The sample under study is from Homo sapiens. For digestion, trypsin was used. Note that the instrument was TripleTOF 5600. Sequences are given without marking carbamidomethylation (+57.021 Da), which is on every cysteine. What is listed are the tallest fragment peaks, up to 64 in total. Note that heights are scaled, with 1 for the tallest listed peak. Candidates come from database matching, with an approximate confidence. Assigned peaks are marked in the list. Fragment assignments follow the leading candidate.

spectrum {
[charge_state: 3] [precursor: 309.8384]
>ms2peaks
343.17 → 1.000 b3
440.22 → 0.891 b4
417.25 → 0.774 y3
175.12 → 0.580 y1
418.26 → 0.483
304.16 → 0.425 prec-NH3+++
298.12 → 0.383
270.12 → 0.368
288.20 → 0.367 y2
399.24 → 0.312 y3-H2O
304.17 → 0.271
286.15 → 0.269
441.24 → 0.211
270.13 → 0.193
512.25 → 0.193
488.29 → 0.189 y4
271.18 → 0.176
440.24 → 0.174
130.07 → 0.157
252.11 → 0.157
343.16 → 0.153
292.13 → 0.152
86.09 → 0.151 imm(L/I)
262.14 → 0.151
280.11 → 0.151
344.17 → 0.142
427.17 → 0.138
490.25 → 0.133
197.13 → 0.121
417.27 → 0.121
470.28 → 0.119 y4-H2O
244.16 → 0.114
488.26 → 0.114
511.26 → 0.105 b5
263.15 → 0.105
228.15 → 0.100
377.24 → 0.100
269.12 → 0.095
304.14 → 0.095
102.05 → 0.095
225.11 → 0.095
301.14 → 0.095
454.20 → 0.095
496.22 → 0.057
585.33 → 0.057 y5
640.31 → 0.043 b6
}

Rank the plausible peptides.
RADPAELR
ID confidence: almost certain

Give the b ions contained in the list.
b3, b4, b5 and b6.

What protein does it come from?
Electrogenic aspartate/glutamate antiporter SLC25A13, mitochondrial (SLC25A13, Q9UJS0), residues 11 to 18.

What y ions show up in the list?
y1, y2, y3, y4 and y5.